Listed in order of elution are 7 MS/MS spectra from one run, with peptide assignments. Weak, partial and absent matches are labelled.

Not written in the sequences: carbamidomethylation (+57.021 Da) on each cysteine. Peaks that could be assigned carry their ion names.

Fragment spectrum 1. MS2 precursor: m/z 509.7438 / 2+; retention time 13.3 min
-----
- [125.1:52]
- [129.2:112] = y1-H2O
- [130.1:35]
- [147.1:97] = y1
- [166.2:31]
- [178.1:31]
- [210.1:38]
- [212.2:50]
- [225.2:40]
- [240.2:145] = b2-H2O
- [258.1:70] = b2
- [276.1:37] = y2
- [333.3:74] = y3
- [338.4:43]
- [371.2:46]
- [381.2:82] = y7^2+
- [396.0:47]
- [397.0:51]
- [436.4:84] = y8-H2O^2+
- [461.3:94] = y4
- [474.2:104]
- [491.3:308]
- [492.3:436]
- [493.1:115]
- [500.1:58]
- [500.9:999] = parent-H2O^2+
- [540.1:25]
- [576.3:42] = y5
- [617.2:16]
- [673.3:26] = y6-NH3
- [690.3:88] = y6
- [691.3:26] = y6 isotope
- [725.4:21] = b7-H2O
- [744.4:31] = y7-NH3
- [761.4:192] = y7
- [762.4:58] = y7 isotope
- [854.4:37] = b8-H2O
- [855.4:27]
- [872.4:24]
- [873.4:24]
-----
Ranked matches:
1) EQANDKGEK [0.99]
Modifications: none
Formula: C40H67N13O18

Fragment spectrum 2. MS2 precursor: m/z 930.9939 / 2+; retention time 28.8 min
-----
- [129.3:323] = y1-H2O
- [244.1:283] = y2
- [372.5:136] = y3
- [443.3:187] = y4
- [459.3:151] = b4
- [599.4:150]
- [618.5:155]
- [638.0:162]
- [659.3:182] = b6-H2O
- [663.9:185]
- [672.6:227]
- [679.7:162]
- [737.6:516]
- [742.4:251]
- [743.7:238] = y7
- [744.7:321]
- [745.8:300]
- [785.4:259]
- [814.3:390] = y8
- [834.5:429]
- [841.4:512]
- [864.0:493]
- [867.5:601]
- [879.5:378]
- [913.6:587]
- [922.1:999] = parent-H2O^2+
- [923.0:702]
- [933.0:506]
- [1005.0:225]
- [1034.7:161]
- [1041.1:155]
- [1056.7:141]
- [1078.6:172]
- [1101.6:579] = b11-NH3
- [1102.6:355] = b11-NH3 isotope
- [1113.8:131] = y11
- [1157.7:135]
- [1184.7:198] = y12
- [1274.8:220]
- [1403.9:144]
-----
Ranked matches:
1) KSQDFAAEVAAQTAAKPK [0.90]
Modifications: none
Formula: C81H133N23O27

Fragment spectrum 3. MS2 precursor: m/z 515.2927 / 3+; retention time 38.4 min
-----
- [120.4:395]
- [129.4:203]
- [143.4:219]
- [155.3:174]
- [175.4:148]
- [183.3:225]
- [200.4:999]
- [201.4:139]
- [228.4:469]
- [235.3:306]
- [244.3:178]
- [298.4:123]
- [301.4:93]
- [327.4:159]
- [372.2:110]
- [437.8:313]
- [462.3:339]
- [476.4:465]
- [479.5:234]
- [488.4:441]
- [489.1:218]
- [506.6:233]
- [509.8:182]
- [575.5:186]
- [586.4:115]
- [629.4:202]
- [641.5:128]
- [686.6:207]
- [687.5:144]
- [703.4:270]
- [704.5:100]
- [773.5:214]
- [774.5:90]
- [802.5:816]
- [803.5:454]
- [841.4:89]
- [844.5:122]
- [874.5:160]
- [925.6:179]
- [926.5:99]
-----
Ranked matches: unassigned

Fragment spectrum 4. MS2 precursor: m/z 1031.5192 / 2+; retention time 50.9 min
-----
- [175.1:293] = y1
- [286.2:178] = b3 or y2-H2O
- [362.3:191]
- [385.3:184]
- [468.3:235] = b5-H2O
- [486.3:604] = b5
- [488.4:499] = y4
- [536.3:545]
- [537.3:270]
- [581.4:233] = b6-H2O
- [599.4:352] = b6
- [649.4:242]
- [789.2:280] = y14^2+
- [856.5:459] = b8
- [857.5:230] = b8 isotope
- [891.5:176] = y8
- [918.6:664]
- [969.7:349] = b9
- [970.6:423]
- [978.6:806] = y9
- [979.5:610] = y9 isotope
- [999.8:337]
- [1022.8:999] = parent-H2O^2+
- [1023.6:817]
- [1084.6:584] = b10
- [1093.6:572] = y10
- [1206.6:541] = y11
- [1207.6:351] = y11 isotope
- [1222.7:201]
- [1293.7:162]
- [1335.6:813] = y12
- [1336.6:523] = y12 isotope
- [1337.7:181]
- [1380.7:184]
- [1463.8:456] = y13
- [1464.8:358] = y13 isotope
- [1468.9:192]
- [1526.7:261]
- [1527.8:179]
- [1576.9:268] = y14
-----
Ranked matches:
1) ALTAELKELDSSNSDAIER [0.99]
Modifications: none
Formula: C85H144N24O35

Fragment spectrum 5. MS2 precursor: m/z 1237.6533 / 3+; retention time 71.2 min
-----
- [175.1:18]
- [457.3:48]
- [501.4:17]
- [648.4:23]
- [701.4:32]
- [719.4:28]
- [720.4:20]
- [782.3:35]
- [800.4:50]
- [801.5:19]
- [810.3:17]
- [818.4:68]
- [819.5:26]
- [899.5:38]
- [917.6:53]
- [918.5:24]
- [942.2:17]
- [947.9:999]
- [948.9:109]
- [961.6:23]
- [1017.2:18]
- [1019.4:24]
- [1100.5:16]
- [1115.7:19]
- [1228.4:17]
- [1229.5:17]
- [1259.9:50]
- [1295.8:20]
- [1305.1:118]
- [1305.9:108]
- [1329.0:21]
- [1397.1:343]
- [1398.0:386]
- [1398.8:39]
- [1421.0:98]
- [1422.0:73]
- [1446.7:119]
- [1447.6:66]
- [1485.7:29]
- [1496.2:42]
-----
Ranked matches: unknown

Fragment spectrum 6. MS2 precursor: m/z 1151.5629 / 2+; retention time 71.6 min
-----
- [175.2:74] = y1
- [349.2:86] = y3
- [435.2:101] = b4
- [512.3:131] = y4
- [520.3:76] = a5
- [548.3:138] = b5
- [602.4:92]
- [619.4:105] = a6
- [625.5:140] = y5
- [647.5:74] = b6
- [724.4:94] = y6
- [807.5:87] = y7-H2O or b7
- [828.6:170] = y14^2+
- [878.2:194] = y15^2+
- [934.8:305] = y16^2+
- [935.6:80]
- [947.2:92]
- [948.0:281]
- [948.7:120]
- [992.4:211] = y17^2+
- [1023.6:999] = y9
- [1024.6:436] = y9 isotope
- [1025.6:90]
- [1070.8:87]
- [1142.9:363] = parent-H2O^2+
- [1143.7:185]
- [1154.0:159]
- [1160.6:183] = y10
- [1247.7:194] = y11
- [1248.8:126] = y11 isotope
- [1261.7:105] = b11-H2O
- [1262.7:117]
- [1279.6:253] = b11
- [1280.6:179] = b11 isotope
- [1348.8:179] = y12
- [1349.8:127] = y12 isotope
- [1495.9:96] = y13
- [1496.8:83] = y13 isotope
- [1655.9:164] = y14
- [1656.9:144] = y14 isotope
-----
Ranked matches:
1) YGVDLVCFTSHPTTVIYSSR [0.99]
Modifications: only the fixed ones
Formula: C103H156N26O32S

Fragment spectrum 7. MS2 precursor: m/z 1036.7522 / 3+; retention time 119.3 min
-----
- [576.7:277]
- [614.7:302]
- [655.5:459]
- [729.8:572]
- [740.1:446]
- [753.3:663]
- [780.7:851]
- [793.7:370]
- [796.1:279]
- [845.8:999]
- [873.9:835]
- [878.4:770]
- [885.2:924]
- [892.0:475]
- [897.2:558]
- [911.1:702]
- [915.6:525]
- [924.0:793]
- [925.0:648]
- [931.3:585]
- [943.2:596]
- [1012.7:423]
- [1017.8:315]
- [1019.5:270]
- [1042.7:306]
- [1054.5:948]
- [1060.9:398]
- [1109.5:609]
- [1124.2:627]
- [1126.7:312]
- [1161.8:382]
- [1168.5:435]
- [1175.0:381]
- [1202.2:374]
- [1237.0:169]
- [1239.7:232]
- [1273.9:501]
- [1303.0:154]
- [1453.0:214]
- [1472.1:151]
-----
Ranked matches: unknown

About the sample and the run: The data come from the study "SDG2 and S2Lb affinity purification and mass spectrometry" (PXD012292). Sampled organism(s): Arabidopsis thaliana. Experimental condition: material: seedlings; time: 10 days old. Digestion of the proteins employed trypsin. The instrument used was Orbitrap Fusion. Fragments were measured at unit resolution, so match them within 0.5 m/z.